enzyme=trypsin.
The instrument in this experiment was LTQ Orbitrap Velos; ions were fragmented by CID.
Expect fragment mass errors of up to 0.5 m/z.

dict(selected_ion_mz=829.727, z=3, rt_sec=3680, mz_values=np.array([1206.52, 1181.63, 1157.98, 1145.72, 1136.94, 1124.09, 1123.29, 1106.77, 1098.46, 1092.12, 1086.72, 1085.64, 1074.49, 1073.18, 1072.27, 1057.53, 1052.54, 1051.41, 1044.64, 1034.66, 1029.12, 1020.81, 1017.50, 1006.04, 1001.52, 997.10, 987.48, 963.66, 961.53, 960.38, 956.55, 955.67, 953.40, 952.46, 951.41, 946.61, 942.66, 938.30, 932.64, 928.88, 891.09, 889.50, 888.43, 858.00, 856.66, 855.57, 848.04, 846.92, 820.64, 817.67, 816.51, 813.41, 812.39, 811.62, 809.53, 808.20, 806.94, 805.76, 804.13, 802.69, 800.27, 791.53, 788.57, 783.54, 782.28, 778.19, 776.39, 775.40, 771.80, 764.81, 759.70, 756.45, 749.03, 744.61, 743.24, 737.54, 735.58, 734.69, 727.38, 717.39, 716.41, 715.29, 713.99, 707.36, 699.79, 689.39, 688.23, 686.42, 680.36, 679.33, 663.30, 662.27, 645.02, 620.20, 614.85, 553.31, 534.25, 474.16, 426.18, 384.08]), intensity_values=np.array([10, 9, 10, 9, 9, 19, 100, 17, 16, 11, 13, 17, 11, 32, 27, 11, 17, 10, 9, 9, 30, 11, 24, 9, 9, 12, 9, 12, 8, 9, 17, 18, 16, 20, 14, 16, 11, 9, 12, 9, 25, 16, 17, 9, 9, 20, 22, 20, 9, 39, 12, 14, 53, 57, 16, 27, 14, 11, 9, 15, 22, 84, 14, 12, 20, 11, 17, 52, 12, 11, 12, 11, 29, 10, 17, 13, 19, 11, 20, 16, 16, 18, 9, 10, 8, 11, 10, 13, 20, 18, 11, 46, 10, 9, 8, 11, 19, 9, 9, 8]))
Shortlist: {"ELTSM(ox)EAQLHDAQELLQEETR": "high"}
Modified residues: oxidation on M5 | Molecular formula: C102H167N29O41S | Theoretical neutral mass: 2486.1595 Da | Cleavages seen: 13 of 20 | Measured neutral mass: 2486.159 Da | Stretches of unproven order: E1-L2, T3-S4, L9-A12, T20-R21
Annotated peaks: y4+ (534.25), y5+ (662.27), y5+ M+1 (663.30), b6+ (707.36), y6+ (775.40), y6+ M+1 (776.39), b7+ (778.19), y13++ (791.53), y14++ (855.57), y7+ (888.43), y15++ (891.09), y16++ (955.67), y8+ (1017.50), y17++ (1029.12), b19++ (1106.77), y19++ (1123.29), y9+ (1145.72)